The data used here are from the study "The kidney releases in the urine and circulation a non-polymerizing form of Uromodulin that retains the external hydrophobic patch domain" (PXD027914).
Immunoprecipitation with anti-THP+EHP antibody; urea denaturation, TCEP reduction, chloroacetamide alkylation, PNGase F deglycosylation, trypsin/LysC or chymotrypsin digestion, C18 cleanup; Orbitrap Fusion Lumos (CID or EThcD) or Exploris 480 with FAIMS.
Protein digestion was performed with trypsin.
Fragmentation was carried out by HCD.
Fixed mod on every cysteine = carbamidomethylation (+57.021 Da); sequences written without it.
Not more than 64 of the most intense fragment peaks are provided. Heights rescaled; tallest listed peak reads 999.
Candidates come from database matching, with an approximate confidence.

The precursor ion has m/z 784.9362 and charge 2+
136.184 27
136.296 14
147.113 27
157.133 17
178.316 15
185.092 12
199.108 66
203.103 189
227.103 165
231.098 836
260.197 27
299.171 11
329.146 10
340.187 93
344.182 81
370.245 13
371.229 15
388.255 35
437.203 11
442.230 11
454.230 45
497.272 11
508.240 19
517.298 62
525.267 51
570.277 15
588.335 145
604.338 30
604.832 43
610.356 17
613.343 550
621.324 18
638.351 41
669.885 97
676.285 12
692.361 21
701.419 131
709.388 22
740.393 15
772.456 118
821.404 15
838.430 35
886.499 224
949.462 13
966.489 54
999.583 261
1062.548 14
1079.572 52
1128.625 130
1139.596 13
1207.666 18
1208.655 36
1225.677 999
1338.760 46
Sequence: TEIPELNALAEQLK
Reliability: probable
Other possibilities: none in contention
PTMs: none
Molecular formula: C69H117N17O24
Intensity explained: 92%
Observed mass: 1567.858 Da
Residues the ladder does not order: T1-E2
Annotated peaks: 147.113 is y1 | 260.197 is y2 | 388.255 is y3 | 517.298 is y4 | 588.335 is y5 | 701.419 is y6 | 772.456 is y7 | 886.499 is y8 | 999.583 is y9 | 1128.625 is y10 | 1225.677 is y11 | 613.343 is y11(2+) | 1338.760 is y12 | 669.885 is y12(2+) | 231.098 is b2 | 344.182 is b3 | 570.277 is b5 | 370.245 is y3-H2O | 371.229 is y3-NH3 | 1207.666 is y11-H2O | 1208.655 is y11-NH3 | 604.338 is y11-H2O(2+) | 604.832 is y11-NH3(2+) | 203.103 is a2 | 199.108 is int. PE-CO | 227.103 is int. PE | 299.171 is int. LNA | 329.146 is int. AEQ | 340.187 is int. EIP | 442.230 is int. LAEQ | 454.230 is int. PELN | 525.267 is int. PELNA | 638.351 is int. PELNAL